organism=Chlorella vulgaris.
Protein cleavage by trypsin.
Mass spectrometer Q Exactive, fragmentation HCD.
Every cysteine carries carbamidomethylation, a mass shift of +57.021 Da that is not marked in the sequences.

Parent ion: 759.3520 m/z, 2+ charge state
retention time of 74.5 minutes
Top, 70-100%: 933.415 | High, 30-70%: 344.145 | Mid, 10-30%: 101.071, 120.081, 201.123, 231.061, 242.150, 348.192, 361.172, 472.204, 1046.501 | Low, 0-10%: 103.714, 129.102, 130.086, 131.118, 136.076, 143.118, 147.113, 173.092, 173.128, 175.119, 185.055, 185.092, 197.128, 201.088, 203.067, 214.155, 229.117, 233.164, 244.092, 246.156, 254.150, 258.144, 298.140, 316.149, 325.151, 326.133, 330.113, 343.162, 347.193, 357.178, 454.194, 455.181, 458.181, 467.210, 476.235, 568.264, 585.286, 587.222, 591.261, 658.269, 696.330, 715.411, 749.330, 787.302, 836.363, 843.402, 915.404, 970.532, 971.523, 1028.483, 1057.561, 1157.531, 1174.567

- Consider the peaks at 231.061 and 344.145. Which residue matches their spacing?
  Subtraction gives 113.084, which matches the residue mass of leucine or isoleucine (L/I) (113.084).

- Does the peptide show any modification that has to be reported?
  None to report.

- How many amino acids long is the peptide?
  Length: 14 residues.

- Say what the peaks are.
  101.071: immonium Q, 129.102: y1-H2O, 130.086: y1-NH3, 147.113: y1, 173.092: internal EA-CO, 185.092: internal PS, 201.088: internal EA, 201.123: internal DL-CO, 203.067: a2, 214.155: internal LQ-CO, 229.117: internal DL, 231.061: b2, 242.150: internal LQ, 258.144: y2-H2O, 316.149: a3, 326.133: b3-H2O, 343.162: internal PSGT, 344.145: b3, 347.193: y3, 357.178: internal DLQ, 454.194: b4-H2O, 455.181: b4-NH3, 467.210: y9 2+, 472.204: b4, 476.235: y4, 568.264: b5-NH3, 585.286: b5, 591.261: y5, 749.330: y7, 836.363: y8, 915.404: y9-H2O, 933.415: y9, 1028.483: y10-H2O, 1046.501: y10, 1157.531: y11-NH3, 1174.567: y11

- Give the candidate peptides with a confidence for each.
  1. DDLQLPSGTDEAEK | almost certain

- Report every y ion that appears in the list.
  y1, y3, y4, y5, y7, y8, y9, y10 and y11.

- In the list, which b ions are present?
  b2, b3, b4 and b5.

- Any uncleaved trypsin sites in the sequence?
  Missed cleavages: none.

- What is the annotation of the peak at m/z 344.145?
  m/z 344.145: b3, the first 3 residues (DDL), charge 1+.